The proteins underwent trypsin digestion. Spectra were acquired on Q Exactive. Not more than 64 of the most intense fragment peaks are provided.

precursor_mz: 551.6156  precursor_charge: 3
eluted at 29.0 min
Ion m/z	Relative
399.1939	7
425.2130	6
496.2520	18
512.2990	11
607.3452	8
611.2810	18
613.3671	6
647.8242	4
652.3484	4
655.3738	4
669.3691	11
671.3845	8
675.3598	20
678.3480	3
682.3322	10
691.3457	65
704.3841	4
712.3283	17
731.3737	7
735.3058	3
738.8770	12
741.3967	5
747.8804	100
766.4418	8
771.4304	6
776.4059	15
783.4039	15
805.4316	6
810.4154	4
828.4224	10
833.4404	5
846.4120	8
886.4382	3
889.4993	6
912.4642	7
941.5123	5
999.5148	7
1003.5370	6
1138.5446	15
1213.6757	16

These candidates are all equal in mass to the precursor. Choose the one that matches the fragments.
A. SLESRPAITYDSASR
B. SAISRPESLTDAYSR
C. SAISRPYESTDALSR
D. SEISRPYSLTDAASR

Best fit: B
Looking at matched b and y ions, we get 2 for A, 12 for B, 6 for C and 1 for D.

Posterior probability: 99%
Fragment ions:
425.2130: y3
496.2520: y4
611.2810: y5
647.8242: y11²⁺
682.3322: y12-H2O²⁺
691.3457: y12²⁺
712.3283: y6
738.8770: y13-H2O²⁺
741.3967: b7
747.8804: y13²⁺
783.4039: y14²⁺
810.4154: b8-H2O
828.4224: b8
941.5123: b9
1138.5446: y10
Probably mixed in: IAEKPLNLTYIHSR, 3+, precursor 552.32. Ions: y4 512.2990, y5 675.3598, y6 776.4059, y8 1003.5370, y10 1213.6757